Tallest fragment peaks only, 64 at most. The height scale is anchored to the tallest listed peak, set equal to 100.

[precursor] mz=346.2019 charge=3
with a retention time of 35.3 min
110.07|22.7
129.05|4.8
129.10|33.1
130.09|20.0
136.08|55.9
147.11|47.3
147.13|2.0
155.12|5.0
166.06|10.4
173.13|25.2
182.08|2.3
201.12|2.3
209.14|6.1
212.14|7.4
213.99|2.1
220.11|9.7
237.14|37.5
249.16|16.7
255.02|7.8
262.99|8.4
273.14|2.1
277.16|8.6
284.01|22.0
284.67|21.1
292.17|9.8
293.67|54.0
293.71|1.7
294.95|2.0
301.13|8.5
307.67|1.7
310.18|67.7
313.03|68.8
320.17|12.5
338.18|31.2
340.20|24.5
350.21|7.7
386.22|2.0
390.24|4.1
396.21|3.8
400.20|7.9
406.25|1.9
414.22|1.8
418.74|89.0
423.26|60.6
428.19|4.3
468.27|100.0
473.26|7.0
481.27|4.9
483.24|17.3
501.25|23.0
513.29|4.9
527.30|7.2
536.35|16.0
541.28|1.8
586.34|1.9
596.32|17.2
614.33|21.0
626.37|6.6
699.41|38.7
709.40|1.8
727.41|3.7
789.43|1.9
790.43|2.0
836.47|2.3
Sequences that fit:
  TVHYLLYK 99%
Molecular formula: C51H77N11O12; Calculated monoisotopic mass: 1035.5753 Da; Mass error: +8.2 ppm; Intensity explained: 78%; Cleavages seen: 7 of 7; Organism: Homo sapiens; Order taken from the database: none
Identified fragments:
- y(1), 147.11
- y(2), 310.18
- y(3), 423.26
- y(3)++, 212.14
- y(4), 536.35
- y(5), 699.41
- y(5)++, 350.21
- y(6), 836.47
- y(6)++, 418.74
- y(7)++, 468.27
- b(2), 201.12
- b(3), 338.18
- b(4), 501.25
- b(5), 614.33
- b(5)++, 307.67
- b(6), 727.41
- y(1)-H2O, 129.10
- y(1)-NH3, 130.09
- y(2)-H2O, 292.17
- b(3)-H2O, 320.17
- b(4)-H2O, 483.24
- b(5)-H2O, 596.32
- b(6)-H2O, 709.40
- a(2), 173.13
- a(4), 473.26
- a(5), 586.34
- precursor-H2O+++, 340.20
- int. VH-CO, 209.14
- int. VH, 237.14
- int. YL-CO, 249.16
- int. HY-CO, 273.14
- int. YL, 277.16
- int. HY, 301.13
- int. YLL, 390.24
- int. VHY, 400.20
- int. HYL, 414.22
- int. VHYL, 513.29
- int. HYLL, 527.30
- imm(H), 110.07
- imm(Y), 136.08

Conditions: Origin (species): Homo sapiens. Precursors were fragmented using HCD.